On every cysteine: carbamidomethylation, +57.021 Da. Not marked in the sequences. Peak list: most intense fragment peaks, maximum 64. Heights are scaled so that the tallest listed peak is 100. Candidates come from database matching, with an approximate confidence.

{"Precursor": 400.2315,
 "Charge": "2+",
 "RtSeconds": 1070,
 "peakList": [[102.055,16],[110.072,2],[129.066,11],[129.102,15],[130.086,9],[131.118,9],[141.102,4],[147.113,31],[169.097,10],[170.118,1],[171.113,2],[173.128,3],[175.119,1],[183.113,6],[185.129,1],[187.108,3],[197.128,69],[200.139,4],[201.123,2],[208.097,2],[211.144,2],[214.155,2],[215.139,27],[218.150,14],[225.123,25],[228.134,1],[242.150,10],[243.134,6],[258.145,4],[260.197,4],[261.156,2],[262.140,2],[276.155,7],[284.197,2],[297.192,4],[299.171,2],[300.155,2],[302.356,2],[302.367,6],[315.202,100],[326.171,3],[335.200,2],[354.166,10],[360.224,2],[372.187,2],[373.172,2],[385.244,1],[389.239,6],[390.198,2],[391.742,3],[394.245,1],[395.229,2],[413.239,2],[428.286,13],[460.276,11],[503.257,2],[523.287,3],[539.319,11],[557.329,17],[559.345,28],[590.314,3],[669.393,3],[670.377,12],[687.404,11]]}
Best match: EIEIPAK - confident
Monoisotopic mass: 798.4487 Da
Bond coverage: 5 of 6
Residues whose order the peaks leave open: E1-I2
What each peak is:
a1 102.055
y1-H2O 129.102
y1-NH3 130.086
internal PA-CO 141.102
y1 147.113
internal PA 169.097
y2-H2O 200.139
y2-NH3 201.123
internal IP 211.144
a2 215.139
y2 218.150
b2-H2O 225.123
b2 243.134
y3-H2O 297.192
y3 315.202
b3-H2O 354.166
y4 428.286
y5-H2O 539.319
y5 557.329

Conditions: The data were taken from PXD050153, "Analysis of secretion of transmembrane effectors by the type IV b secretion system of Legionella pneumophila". The sample analysed here came from Legionella pneumophila. Digestion was done with trypsin. Instrument and fragmentation method: Q Exactive, HCD.